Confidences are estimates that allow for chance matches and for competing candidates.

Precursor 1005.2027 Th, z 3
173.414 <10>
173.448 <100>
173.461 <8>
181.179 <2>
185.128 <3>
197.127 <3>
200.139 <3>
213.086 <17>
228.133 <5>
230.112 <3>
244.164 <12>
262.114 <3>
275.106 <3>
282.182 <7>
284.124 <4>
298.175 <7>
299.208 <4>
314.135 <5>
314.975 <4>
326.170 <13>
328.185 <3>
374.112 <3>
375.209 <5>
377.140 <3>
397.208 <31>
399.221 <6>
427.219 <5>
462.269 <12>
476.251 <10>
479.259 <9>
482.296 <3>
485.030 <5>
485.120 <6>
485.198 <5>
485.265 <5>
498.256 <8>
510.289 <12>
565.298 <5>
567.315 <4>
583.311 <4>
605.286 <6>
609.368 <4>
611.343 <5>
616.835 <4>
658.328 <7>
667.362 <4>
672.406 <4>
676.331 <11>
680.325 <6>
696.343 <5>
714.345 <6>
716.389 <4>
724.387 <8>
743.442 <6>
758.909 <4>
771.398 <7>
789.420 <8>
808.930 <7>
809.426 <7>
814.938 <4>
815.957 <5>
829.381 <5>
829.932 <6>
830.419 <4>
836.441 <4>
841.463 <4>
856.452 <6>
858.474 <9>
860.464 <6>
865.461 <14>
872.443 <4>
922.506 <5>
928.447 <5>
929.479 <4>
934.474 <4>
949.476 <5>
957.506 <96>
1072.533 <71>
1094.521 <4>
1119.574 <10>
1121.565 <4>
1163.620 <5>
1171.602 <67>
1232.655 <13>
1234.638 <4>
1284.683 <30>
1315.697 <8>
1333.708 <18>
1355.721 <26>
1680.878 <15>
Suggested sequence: GIKYPLADFNITPDIAIVDPALAETMPK (prob. 0.99)
Mods: none
Calculated mass: 3012.5882 Da
Matched intensity: 66%
Bonds covered: 20 of 27
Species: [Clostridium] asparagiforme
Precursor neutral mass: 3012.586 Da
Stretches of unproven order: G1-K3, P5-L6, F9-N10, P13-I15, P27-K28
Annotation:
| m/z | ion |
|---|---|
| 244.164 | y2 |
| 375.209 | y3 |
| 476.251 | y4 |
| 605.286 | y5 |
| 676.331 | y6 |
| 789.420 | y7 |
| 860.464 | y8 |
| 957.506 | y9 |
| 479.259 | y9²⁺ |
| 1072.533 | y10 |
| 1171.602 | y11 |
| 1284.683 | y12 |
| 1355.721 | y13 |
| 1680.878 | y16 |
| 299.208 | b3 |
| 462.269 | b4 |
| 672.406 | b6 |
| 743.442 | b7 |
| 858.474 | b8 |
| 1119.574 | b10 |
| 1232.655 | b11 |
| 616.835 | b11²⁺ |
| 1333.708 | b12 |
| 667.362 | b12²⁺ |
| 829.932 | b15²⁺ |
| 865.461 | b16²⁺ |
| 658.328 | y6-H2O |
| 771.398 | y7-H2O |
| 282.182 | b3-NH3 |
| 1315.697 | b12-H2O |
| 856.452 | b16-H2O²⁺ |
| 185.128 | internal-LA |
| 200.139 | internal-NI-CO |
| 213.086 | internal-PD |
| 228.133 | internal-NI |
| 284.124 | internal-DPA |
| 314.135 | internal-TPD |
| 326.170 | internal-PDI |
| 328.185 | internal-IVD |
| 397.208 | internal-PLAD |
| 399.221 | internal-AIVD |
| 427.219 | internal-ITPD |
| 510.289 | internal-PDIAI |
| 583.311 | internal-PALAET |

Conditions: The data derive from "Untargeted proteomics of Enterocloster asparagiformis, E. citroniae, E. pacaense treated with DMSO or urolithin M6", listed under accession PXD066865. Sample details: material: cell lysate; treatment: vehicle (DMSO); time: 4 h. The protease used was trypsin. Recorded on Orbitrap Fusion.